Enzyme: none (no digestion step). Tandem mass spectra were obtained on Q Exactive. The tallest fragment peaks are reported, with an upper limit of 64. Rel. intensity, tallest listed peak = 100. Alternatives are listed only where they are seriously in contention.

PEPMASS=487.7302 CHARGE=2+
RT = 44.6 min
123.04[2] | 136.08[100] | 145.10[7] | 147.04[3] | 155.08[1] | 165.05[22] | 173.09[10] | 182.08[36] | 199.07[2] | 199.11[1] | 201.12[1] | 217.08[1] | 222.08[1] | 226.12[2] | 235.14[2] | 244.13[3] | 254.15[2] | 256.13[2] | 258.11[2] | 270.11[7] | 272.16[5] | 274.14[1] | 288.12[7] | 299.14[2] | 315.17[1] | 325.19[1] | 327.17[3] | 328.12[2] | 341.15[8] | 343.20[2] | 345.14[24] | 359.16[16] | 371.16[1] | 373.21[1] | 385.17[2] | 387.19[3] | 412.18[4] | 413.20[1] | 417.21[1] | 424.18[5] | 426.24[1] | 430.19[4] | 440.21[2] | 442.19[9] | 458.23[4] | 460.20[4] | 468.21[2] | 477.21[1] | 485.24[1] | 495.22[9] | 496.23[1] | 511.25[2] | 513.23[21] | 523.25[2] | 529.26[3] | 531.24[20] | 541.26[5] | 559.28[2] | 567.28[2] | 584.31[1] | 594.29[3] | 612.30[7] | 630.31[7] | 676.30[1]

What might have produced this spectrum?
#1 TAADTAVYY 0.99

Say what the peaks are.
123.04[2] n/a | 136.08[100] imm Y | 145.10[7] a2 | 147.04[3] n/a | 155.08[1] b2-H2O | 165.05[22] n/a | 173.09[10] b2 | 182.08[36] y1 | 199.07[2] int DT-H2O | 199.11[1] n/a | 201.12[1] n/a | 217.08[1] int DT | 222.08[1] n/a | 226.12[2] b3-H2O | 235.14[2] n/a | 244.13[3] b3 | 254.15[2] int TAV-H2O | 256.13[2] n/a | 258.11[2] int AAD | 270.11[7] int ADT-H2O | 272.16[5] int TAV | 274.14[1] n/a | 288.12[7] int ADT | 299.14[2] n/a | 315.17[1] n/a | 325.19[1] n/a | 327.17[3] n/a | 328.12[2] n/a | 341.15[8] b4-H2O | 343.20[2] n/a | 345.14[24] y2 | 359.16[16] b4 | 371.16[1] n/a | 373.21[1] n/a | 385.17[2] n/a | 387.19[3] int DTAV | 412.18[4] n/a | 413.20[1] n/a | 417.21[1] n/a | 424.18[5] n/a | 426.24[1] n/a | 430.19[4] n/a | 440.21[2] n/a | 442.19[9] b5-H2O | 458.23[4] n/a | 460.20[4] b5 | 468.21[2] n/a | 477.21[1] n/a | 485.24[1] n/a | 495.22[9] n/a | 496.23[1] n/a | 511.25[2] n/a | 513.23[21] b6-H2O | 523.25[2] n/a | 529.26[3] n/a | 531.24[20] b6 | 541.26[5] n/a | 559.28[2] n/a | 567.28[2] n/a | 584.31[1] n/a | 594.29[3] n/a | 612.30[7] b7-H2O | 630.31[7] b7 | 676.30[1] n/a